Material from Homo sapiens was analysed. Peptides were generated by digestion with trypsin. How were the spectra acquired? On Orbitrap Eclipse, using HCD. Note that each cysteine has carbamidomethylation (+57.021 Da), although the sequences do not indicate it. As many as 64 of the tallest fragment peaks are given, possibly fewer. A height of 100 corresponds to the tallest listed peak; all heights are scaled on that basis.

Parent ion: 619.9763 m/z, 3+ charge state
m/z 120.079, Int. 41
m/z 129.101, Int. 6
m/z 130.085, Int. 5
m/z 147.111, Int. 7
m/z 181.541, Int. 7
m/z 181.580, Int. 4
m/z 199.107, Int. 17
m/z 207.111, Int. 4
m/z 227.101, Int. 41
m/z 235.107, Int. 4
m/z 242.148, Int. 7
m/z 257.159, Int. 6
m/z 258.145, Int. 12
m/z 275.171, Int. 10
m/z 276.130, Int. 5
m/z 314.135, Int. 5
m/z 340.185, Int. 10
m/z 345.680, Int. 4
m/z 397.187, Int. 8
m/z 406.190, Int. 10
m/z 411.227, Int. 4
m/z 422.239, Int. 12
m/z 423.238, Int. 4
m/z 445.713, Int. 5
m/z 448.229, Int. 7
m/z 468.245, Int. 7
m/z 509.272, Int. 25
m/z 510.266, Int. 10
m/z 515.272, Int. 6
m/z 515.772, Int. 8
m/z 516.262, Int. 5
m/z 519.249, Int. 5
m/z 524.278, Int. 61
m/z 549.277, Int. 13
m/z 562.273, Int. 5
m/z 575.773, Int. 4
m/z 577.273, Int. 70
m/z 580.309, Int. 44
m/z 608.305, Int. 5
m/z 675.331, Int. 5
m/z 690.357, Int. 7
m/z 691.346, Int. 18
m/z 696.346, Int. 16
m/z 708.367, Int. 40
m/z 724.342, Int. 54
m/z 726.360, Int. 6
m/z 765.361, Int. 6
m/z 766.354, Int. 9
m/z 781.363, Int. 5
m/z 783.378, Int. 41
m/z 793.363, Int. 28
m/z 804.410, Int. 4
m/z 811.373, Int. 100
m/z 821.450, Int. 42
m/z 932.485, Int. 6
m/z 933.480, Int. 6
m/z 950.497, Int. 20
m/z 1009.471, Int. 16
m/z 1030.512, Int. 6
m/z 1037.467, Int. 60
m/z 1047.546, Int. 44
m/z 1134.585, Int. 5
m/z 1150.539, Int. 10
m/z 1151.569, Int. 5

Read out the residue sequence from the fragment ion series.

Precursor record: m/z 619.9763 | charge 3+ | neutral mass 1856.907 Da.

For the y series, read from the C-terminus and start from water plus a proton (19.018):
y1 147.111: +128.093 = K
y2 275.171: +128.060 = Q
y3 422.239: +147.068 = F
y4 509.272: +87.033 = S
y5 580.309: +71.037 = A
y6 708.367: +128.058 = Q
y7 821.450: +113.083 = L/I
y8 950.497: +129.047 = E
y9 1047.546: +97.049 = P
y10 1134.585: +87.039 = S
Last y ion to MH+: 723.33 = a gap that this step does not resolve

b ladder as read from the N-terminus, with a proton (1.007) as the base:
b(n) 448.229: +447.222 = a gap that this step does not resolve
b(n) 577.273: +129.044 = E
b(n) 724.342: +147.069 = F
b(n) 811.373: +87.031 = S
b(n) 1037.467: +226.094 = a gap that fits E + P (order open)

What the steps support is (447.222 Da)EFSPELQASFQK; they leave the rest open. Leu and Ile weigh the same, so both are written L.

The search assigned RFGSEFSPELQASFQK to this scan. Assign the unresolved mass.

RFGS weighs 447.223, for the gap of 447.222.
Whole peptide: calculated 1856.906 Da, measured 1856.907.

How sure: confident, 99%
Peak labels: {"immonium F": 120.08, "y1-H2O": 129.10, "y1-NH3": 130.09, "y1": 147.11, "internal PE-CO": 199.11, "internal FS-CO": 207.11, "internal PE": 227.10, "internal FS": 235.11, "internal LQ": 242.15, "y2-H2O": 257.16, "y2-NH3": 258.15, "y2": 275.17, "internal SPE": 314.14, "internal PEL": 340.19, "y6-H2O^2": 345.68, "b7-H2O^2": 397.19, "b7^2": 406.19, "y7^2": 411.23, "y3": 422.24, "b8-H2O^2": 445.71, "b4": 448.23, "internal PELQ": 468.25, "y4": 509.27, "y9-H2O^2": 515.27, "y9-H2O^2 iso1": 515.77, "y9^2": 524.28, "a5": 549.28, "b5": 577.27, "y5": 580.31, "b12^2": 675.33, "y6-H2O": 690.36, "y6-NH3": 691.35, "a6": 696.35, "y6": 708.37, "b6": 724.34, "b14-H2O^2": 783.38, "b7-H2O": 793.36, "b7": 811.37, "y7": 821.45, "y8-H2O": 932.49, "y8": 950.50, "a9": 1009.47, "y9-NH3": 1030.51, "b9": 1037.47, "y9": 1047.55, "y10": 1134.59}